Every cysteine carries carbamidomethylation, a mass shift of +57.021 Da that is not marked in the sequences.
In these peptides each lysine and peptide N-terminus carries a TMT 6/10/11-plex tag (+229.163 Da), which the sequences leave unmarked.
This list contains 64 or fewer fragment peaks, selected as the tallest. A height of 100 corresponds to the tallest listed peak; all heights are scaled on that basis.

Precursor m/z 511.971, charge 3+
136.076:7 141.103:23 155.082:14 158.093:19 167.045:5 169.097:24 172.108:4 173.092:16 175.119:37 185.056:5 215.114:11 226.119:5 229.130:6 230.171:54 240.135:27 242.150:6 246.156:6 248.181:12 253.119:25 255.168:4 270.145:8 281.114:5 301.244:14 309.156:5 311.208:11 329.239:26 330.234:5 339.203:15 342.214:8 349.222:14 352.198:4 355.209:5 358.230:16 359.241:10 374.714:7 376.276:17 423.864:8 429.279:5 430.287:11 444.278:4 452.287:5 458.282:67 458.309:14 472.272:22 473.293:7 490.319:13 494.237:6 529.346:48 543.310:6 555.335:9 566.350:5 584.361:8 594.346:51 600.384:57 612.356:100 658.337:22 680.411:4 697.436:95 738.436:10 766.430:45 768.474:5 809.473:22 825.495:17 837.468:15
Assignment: VEPGPGAPAAVLAR
How sure: 99%
Monoisotopic mass: 1532.8878 Da; Matched intensity: 77%; Backbone bonds with an ion: 13 of 13; Species: Mus musculus; Precursor neutral mass: 1532.891 Da
Fragment annotation: internal-AP-CO 141.10; internal-PG 155.08; y_1-NH3 158.09; internal-AP 169.10; y_1 175.12; internal-PGA 226.12; y_2-NH3 229.13; cleaved tag 230.17; internal-APA 240.14; internal-AAV 242.15; y_2 246.16; a_1 301.24; internal-PGPG 309.16; b_1 329.24; internal-PAAV 339.20; y_3-NH3 342.21; y_7++ 349.22; y_3 359.24; a_2 430.29; internal-PAAVL 452.29; b_2 458.28; y_4 458.31; y_5 529.35; b_3 555.34; a_4 584.36; b_4-H2O 594.35; y_6 600.38; b_4 612.36; y_7-NH3 680.41; y_7 697.44; a_6 738.44; b_6 766.43; y_8 768.47; a_7 809.47; y_9 825.50; b_7 837.47

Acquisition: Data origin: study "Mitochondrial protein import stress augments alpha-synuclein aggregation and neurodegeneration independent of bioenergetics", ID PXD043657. Sample source (organism): Mus musculus. Recorded for this sample: material: spinal cord, Triton X-100 insoluble fraction; extract: 0.5% Triton X-100 insoluble fraction. Digestion protease: trypsin. Recorded on Orbitrap Fusion Lumos.